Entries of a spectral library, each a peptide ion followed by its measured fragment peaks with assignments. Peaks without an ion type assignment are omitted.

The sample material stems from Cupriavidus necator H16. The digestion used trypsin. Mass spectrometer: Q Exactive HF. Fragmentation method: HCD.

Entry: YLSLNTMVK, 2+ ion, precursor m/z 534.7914
74.061;8 = immonium T
84.081;8 = immonium K-17
86.097;90 = immonium L/I
87.056;4 = immonium N
129.102;12 = y1-18
130.086;8 = y1-17
136.076;100 = immonium Y
147.113;13 = y1
173.129;25 = internal LS-28
198.088;3 = internal NT-18
201.124;13 = internal LS
216.098;4 = internal NT
228.135;5 = internal LN
246.181;7 = y2
249.160;67 = a2
277.155;12 = b2
377.222;4 = y3
416.214;5 = internal SLNT
478.269;4 = y4
592.312;5 = y5
705.396;5 = y6
792.429;42 = y7
905.512;5 = y8
ID confidence: almost certain, 99%

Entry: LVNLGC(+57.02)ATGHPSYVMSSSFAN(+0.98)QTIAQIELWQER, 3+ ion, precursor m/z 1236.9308
315.129;4 = internal AN(+0.98)Q
327.130;6 = internal N(+0.98)QT-18
327.202;26 = b3
345.140;4 = internal N(+0.98)QT
412.292;5 = a4
432.220;28 = y3
440.286;5 = b4
462.198;4 = internal FAN(+0.98)Q
618.299;33 = y4
731.383;23 = y5
735.364;4 = b14^2
844.402;3 = b16^2
850.932;4 = y14^2
860.426;44 = y6
922.422;4 = b18-18^2
973.511;33 = y7
995.516;4 = a10
1023.504;22 = b10
1040.484;3 = b20^2
1084.549;5 = y8-17
1101.569;34 = y8
1155.589;3 = y9-17
1172.606;100 = y9
1203.542;4 = b23-18^2
1207.590;4 = b12
1285.690;32 = y10
1370.650;8 = b13
1386.739;66 = y11
1469.721;20 = b14
1514.797;17 = y12
1600.762;12 = b15
1601.766;15 = b15+i
1611.812;4 = y13-18
1612.808;7 = y13-17
1629.824;55 = y13
1635.253;6 = y29^2
1683.845;5 = y14-17
1687.797;8 = b16
1700.862;33 = y14
1756.806;4 = b17-18
1774.824;6 = b17
1843.853;4 = b18-18
1847.933;8 = y15
1861.859;8 = b18
1934.973;5 = y16
1990.920;4 = b19-18
2008.929;10 = b19
2079.968;15 = b20
2109.030;3 = y18
2194.996;4 = b21
2323.057;3 = b22
ID confidence: almost certain, 99%

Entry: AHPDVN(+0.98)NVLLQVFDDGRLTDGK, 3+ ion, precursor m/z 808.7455
181.108;24 = a2
204.135;16 = y2
209.104;100 = b2
213.087;9 = internal PD
242.150;4 = internal LQ
312.156;6 = internal PDV
329.146;4 = internal VN(+0.98)N
424.698;4 = b8^2
427.183;6 = internal PDVN(+0.98)
541.227;5 = internal PDVN(+0.98)N
562.273;4 = y10^2
640.295;8 = internal PDVN(+0.98)NV
732.379;4 = y13^2
739.379;6 = y20^3
746.418;10 = y7
749.320;7 = b7
848.389;17 = b8
861.443;8 = y8
895.477;8 = y16^2
944.480;4 = y17-17^2
952.991;10 = y17^2
961.475;13 = b9
976.469;10 = y9
1002.527;12 = y18^2
1074.562;7 = b10
1099.555;6 = y20-18^2
1100.057;10 = y20-17^2
1105.521;3 = y10-18
1108.565;57 = y20^2
1123.539;26 = y10
1202.614;3 = b11
1222.607;17 = y11
1333.647;6 = y12-17
1350.669;13 = y12
1463.751;12 = y13
1576.835;7 = y14
ID confidence: highly likely, 95%